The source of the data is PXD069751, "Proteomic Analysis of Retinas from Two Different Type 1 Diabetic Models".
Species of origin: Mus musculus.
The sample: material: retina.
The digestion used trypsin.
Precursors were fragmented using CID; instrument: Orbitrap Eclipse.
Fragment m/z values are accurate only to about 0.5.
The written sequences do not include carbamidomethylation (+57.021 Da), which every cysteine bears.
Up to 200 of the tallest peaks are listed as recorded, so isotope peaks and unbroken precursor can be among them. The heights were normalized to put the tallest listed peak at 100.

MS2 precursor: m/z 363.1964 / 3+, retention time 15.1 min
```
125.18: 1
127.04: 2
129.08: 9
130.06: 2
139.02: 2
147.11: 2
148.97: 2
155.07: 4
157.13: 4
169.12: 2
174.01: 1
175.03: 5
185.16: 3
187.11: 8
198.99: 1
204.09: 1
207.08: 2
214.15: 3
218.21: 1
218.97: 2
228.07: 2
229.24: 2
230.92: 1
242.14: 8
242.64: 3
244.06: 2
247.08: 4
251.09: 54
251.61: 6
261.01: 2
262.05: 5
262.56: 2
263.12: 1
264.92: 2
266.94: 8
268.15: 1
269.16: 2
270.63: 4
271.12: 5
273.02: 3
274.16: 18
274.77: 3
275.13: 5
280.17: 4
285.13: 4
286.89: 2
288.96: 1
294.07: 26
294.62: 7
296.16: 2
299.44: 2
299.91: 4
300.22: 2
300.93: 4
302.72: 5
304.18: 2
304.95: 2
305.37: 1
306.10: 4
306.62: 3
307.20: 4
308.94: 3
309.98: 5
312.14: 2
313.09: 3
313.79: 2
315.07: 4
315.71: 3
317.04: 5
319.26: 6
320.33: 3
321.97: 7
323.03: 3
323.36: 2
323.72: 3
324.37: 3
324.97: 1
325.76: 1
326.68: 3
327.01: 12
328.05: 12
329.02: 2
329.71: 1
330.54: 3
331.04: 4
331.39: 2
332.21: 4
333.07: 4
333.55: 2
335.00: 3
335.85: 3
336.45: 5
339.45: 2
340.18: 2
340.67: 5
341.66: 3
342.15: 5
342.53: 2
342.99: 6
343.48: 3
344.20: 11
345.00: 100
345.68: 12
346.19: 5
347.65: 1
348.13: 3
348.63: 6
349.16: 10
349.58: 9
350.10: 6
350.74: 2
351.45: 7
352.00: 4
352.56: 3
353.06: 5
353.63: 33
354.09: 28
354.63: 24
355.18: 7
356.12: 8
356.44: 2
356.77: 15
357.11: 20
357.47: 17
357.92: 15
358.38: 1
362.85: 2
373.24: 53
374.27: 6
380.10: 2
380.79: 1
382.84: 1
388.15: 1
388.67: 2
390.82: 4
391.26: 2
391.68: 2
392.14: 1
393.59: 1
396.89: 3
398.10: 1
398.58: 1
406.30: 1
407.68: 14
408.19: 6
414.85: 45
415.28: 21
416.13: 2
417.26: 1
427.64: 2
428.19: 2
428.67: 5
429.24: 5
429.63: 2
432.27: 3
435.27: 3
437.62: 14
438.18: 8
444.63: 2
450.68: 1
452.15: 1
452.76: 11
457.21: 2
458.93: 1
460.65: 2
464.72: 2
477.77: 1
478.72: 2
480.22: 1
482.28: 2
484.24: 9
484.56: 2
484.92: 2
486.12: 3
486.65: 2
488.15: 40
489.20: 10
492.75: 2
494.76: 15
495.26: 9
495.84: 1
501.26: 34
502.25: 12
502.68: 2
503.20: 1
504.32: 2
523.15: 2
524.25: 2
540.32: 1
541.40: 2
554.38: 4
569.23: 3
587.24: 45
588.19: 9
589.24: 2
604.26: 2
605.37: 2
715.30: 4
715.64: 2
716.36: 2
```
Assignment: KDDEVQVVR
P(correct): 80%
Also possible: EDKTLQTPR, probability 15%
The evidence is split between these peptides.
Explained peaks under the best match:
| m/z | ion |
|---|---|
| 251.09 | y4^2 |
| 274.16 | y2 |
| 294.07 | b5^2 |
| 349.16 | b6-H2O^2 |
| 357.47 | precursor-H2O^3 |
| 373.24 | y3 |
| 374.27 | y3 iso1 |
| 407.68 | b7^2 |
| 484.24 | y4-NH3 |
| 488.15 | b4 |
| 489.20 | b4 iso1 |
| 501.26 | y4 |
| 502.25 | y4 iso1 |
| 587.24 | b5 |
| 588.19 | b5 iso1 |
| 715.30 | b6 |